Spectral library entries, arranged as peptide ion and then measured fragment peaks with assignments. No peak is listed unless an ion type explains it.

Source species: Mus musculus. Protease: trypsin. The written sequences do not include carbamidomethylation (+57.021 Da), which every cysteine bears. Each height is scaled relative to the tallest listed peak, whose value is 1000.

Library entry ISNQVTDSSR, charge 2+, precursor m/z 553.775
    565.257[1000] <y(5)>
    664.326[711] <y(6)>
    993.460[574] <y(9)>
    906.419[510] <y(8)>
    349.182[397] <y(3)>
    175.119[323] <y(1)>
    173.128[294] <a(2)>
    792.387[248] <y(7)>
    243.108[247] <NQ internal>
    201.123[217] <b(2)>
    464.210[207] <y(4)>
    330.141[170] <SNQ internal>
    976.429[149] <y(9)-NH3>
    775.358[130] <y(7)-NH3>
    443.224[119] <b(4)>
    975.451[88] <y(9)-H2O>
    158.092[86] <y(1)-NH3>
    262.149[72] <y(2)>
    342.177[62] <NQV internal>
    101.071[59] <Q immonium>
    426.198[55] <b(4)-NH3>
    387.688[54] <y(7)-H2O++>
    547.245[52] <y(5)-H2O>
    202.081[52] <SN internal>
    183.112[50] <b(2)-H2O>
    544.765[49] <precursor-H2O++>
    429.207[48] <SNQV internal>
    647.295[43] <y(6)-NH3>
    184.072[41] <SN-H2O internal>
Reliability: almost certain, 99%